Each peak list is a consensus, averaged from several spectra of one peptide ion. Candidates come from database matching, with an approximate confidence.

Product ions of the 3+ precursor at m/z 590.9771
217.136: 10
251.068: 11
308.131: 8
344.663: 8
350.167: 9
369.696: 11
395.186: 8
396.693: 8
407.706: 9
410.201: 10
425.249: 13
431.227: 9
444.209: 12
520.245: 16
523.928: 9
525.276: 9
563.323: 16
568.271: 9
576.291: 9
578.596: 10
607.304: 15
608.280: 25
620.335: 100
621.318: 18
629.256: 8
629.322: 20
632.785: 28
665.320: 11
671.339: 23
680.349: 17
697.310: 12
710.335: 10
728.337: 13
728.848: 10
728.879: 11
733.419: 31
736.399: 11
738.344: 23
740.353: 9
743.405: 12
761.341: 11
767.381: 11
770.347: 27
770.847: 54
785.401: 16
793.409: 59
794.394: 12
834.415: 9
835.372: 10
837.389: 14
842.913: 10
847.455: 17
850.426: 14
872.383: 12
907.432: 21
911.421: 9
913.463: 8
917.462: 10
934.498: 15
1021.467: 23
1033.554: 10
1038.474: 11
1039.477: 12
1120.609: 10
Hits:
1. ANNITHSVSNLGATMLK (0.99)
Modifications: none
Chemical formula: C74H127N23O25S
Cleavages seen: 11 of 16
Peak labels:
* 563.323 = y5
* 620.335 = y6
* 733.419 = y7
* 847.455 = y8
* 934.498 = y9
* 1033.554 = y10
* 1120.609 = y11
* 629.322 = y12++
* 736.399 = y14++
* 793.409 = y15++
* 850.426 = y16++
* 738.344 = b7
* 837.389 = b8
* 1038.474 = b10
* 576.291 = b11++
* 917.462 = y9-NH3
* 671.339 = y13-NH3++
* 395.186 = b4-H2O
* 410.201 = b8-H2O++
* 907.432 = b9-NH3
* 1021.467 = b10-NH3
* 1039.477 = b10 isotope

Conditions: The sample was taken from Zea mays. Peptides were fragmented with CID.